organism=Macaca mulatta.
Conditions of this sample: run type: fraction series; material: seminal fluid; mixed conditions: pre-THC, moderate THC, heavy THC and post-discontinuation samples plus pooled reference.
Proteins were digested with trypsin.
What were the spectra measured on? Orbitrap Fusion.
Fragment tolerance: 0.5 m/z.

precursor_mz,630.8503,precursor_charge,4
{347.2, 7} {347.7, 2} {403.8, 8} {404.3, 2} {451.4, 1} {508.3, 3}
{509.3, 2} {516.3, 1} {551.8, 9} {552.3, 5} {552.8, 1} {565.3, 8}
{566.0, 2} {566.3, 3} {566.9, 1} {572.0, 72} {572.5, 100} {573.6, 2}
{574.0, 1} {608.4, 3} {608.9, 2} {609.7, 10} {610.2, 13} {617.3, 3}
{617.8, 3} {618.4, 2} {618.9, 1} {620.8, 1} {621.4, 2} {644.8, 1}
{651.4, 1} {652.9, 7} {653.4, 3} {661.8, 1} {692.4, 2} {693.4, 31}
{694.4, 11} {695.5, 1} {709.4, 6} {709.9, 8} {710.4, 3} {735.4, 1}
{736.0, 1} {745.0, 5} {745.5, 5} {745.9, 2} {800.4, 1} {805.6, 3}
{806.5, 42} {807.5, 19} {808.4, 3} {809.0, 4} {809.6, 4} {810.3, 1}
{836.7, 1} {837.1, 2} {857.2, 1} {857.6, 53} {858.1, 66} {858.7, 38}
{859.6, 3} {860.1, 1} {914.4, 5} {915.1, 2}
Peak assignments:
m/z 403.8: y4++ or b5++
m/z 572.0: b9-H2O++
m/z 692.4: y3+
m/z 709.4: y10++
m/z 806.5: y4+
m/z 807.5: y4+ isotope
m/z 809.6: y12++
m/z 858.1: y13++ or b14++
Assignment: [TMTpro]-LTDGDPTVGETNPLNIQK[TMTpro]
Assignment confidence: 0.40
Close rivals: nothing close
Observed mass: 2519.372 Da